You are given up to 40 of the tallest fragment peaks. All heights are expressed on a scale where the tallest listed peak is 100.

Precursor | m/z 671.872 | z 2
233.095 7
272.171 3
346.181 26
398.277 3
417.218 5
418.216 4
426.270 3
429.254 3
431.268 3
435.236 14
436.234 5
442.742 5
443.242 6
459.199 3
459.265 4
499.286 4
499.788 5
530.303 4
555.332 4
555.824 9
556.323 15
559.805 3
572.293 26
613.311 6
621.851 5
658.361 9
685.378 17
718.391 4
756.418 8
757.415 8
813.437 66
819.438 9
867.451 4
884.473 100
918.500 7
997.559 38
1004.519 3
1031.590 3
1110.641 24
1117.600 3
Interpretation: TMLIAGAIHYPR (99%)
Calculated mass: 1341.7227 Da
What each peak is: y2 at 272.171; y3 at 435.236; y4 at 572.293; y5 at 685.378; y6 at 756.418; y7 at 813.437; y8 at 884.473; y8 2+ at 442.742; y9 at 997.559; y9 2+ at 499.286; y10 at 1110.641; y10 2+ at 555.824; b2 at 233.095; b3 at 346.181; b4 at 459.265; b5 at 530.303; b7 at 658.361; y8-NH3 at 867.451; a4 at 431.268; internal-MLIA at 429.254; y8 2+ iso1 at 443.242; y9 2+ iso1 at 499.788

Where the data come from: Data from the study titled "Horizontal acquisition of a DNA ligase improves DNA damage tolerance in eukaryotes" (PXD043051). The biological source of the sample is Adineta vaga. Recorded for this sample: material: whole animal soluble protein extract. Digestion enzyme: trypsin. The peptides were measured on timsTOF Pro.